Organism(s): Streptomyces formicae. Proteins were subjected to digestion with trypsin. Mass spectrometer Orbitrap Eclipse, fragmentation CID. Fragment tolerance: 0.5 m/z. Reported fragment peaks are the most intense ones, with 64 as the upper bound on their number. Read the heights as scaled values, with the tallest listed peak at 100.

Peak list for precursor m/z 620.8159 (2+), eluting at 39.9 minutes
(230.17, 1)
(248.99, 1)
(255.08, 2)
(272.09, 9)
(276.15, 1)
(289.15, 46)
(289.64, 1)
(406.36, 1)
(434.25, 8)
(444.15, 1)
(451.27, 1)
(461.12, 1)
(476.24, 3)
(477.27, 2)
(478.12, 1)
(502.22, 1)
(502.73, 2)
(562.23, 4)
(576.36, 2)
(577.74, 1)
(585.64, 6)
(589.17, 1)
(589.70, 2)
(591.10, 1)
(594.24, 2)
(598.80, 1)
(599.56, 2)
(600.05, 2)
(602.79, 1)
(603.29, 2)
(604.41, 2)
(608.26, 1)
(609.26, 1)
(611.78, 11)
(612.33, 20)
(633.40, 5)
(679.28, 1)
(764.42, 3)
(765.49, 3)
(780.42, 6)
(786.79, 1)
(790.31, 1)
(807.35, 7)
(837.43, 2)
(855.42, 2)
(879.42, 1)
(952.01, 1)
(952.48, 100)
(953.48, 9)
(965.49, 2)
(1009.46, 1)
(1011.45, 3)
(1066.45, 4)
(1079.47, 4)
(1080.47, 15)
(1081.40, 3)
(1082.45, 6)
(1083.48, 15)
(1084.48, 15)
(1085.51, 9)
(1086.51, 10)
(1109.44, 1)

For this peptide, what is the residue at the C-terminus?
Residue: arginine (R).

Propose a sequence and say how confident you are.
{"[TMTpro]-EQAFGDNR": 0.99}

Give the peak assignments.
272.09 y2-NH3, 289.15 y2, 434.25 b1, 562.23 b2, 611.78 precursor-H2O++, 633.40 b3, 780.42 b4, 807.35 y7, 837.43 b5, 952.48 b6, 953.48 b6 13C, 1066.45 b7

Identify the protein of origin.
Putative lipoprotein (KY5_3557, A0A291QAS8), residues 264 to 271.

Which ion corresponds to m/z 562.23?
The ion b2 gives the peak at m/z 562.23; it corresponds to the first 2 residues (EQ), charge 1+.